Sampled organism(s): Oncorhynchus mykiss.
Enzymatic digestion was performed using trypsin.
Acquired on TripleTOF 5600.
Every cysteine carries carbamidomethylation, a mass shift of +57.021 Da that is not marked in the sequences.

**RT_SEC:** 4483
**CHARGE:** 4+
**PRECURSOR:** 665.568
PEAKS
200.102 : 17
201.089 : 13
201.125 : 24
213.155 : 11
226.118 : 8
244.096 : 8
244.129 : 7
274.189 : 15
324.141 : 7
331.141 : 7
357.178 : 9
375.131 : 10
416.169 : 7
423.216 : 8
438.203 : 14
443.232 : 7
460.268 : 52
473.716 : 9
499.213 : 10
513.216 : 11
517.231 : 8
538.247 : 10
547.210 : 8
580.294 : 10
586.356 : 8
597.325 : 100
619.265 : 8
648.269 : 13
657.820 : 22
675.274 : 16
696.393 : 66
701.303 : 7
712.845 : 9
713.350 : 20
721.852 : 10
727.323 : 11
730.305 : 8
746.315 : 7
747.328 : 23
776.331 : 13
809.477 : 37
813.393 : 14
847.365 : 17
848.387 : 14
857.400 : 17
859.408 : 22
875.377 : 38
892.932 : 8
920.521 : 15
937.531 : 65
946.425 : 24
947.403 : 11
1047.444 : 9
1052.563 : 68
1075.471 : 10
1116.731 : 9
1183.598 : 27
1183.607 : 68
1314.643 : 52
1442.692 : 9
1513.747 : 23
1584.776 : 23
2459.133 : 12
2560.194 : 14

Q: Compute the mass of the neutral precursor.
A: 2658.243 Da = 4 × (m/z − 1.00728).

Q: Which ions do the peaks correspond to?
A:
200.102,internal-QA
201.089,internal-AE
201.125,b_2
244.129,internal-DK
274.189,y_2
331.141,internal-MQA
357.178,internal-DQL
375.131,internal-DMQ
423.216,internal-VHW
438.203,b_8²⁺
443.232,y_3-NH3
460.268,y_3
473.716,b_9²⁺
538.247,b_10²⁺
580.294,y_4-NH3
597.325,y_4
657.820,y_10²⁺
696.393,y_5
712.845,y_11-H2O²⁺
713.350,y_11-NH3²⁺
721.852,y_11²⁺
730.305,b_7-NH3
747.328,b_7
809.477,y_6
857.400,y_14²⁺
875.377,b_8
892.932,y_15²⁺
920.521,y_7-NH3
937.531,y_7
946.425,b_9
1052.563,y_8
1075.471,b_10
1183.607,y_9
1314.643,y_10
1442.692,y_11
1513.747,y_12
1584.776,y_13
2459.133,y_21
2560.194,y_22

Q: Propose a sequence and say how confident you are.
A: VTGDKDMQAEAAQMMDQLVHWVR
P(correct): 99%

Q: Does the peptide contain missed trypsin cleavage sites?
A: Total missed: 1 (after K5).

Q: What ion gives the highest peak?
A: The peak at m/z 597.325 comes from y_4, that is, the last 4 residues (HWVR), charge 1+.

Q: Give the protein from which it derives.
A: N-acylglucosamine 2-epimerase (A0A8K9UV11), residues 137 to 159; the same sequence is also encoded elsewhere (other genes: 3).